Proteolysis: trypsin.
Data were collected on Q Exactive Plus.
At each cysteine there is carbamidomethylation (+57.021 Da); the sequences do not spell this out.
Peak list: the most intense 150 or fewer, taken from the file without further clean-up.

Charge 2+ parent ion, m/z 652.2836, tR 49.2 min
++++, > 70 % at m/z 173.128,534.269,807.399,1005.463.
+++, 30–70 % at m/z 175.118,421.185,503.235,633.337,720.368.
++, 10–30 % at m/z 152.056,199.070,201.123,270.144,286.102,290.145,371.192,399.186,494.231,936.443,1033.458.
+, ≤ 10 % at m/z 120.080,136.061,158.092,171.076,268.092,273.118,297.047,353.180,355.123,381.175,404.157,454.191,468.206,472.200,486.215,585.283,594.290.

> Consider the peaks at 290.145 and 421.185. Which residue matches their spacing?
Observed 131.040, residue mass 131.040, matched to methionine (M).

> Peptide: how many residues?
It has 11 residues.

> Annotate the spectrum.
175.118: y1 | 290.145: y2 | 421.185: y3 | 534.269: y4 | 633.337: y5 | 720.368: y6 | 807.399: y7 | 936.443: y8 | 201.123: b2 | 158.092: y1-NH3 | 273.118: y2-NH3 | 404.157: y3-NH3 | 1005.463: y9-H3PO4 | 503.235: y9-H3PO4^2 | 270.144: b3-H3PO4 | 399.186: b4-H3PO4 | 486.215: b5-H3PO4 | 173.128: a2 | 297.047: int S[Phospho]E

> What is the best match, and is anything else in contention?
SLS[Phospho]ESSVIMDR
Est. probability: 99%

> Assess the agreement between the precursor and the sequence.
The error is 0.0 ppm, given a calculated m/z of 652.2836.

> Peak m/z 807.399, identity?
That peak, m/z 807.399, is y7: the last 7 residues (SSVIMDR), charge 1+.

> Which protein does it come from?
Zinc finger protein 106 (ZNF106, Q9H2Y7), residues 859 to 869.